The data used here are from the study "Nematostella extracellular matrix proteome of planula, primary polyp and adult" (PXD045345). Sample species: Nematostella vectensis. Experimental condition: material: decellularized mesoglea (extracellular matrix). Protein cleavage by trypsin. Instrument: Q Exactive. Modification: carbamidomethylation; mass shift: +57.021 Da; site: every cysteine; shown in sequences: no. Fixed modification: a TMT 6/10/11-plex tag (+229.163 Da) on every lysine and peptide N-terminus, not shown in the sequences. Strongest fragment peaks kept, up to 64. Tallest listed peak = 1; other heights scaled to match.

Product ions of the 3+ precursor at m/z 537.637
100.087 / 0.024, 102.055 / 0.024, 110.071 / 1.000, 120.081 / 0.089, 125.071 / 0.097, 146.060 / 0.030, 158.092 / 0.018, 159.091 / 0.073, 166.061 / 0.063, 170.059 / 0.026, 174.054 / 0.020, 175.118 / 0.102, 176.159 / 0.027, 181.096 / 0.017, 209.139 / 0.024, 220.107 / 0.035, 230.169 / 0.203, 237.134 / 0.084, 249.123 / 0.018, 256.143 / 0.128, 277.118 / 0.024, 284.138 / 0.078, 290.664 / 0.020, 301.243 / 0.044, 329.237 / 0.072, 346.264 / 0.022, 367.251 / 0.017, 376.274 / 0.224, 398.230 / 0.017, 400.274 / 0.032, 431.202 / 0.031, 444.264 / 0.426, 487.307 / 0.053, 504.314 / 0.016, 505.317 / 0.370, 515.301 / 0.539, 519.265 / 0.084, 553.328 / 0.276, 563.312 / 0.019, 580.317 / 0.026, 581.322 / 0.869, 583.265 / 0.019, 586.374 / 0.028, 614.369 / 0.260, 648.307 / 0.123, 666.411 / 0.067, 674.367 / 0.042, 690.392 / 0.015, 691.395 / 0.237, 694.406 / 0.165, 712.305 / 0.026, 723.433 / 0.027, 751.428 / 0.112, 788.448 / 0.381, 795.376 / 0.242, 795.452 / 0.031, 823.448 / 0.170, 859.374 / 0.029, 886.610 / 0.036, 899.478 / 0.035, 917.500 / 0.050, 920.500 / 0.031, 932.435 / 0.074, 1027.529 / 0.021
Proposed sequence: VDHLEPWEK - firm, 99%
Mods: only the fixed ones
Chemical formula: C69[13C]8H117N15[15N]2O20
Monoisotopic mass: 1609.8870 Da
Matched intensity: 66%
Cleavages seen: 8 of 8
Source protein: Pre-mRNA-splicing factor 38 (NEMVEDRAFT_v1g199548, A7RN21)
Order not shown by the fragments: none
Ions assigned: 102.055 (imm. E) | 110.071 (imm. H) | 159.091 (imm. W) | 230.169 (whole tag) | 256.143 (internal PW-CO) | 284.138 (internal PW) | 301.243 (a1+) | 329.237 (b1+) | 376.274 (y1+) | 444.264 (b2+) | 487.307 (y2-H2O+) | 505.317 (y2+) | 553.328 (a3+) | 563.312 (b3-H2O+) | 581.322 (b3+) | 666.411 (a4+) | 674.367 (y3-NH3+) | 691.395 (y3+) | 694.406 (b4+) | 788.448 (y4+) | 795.452 (a5+) | 823.448 (b5+) | 899.478 (y5-H2O+) | 920.500 (b6+)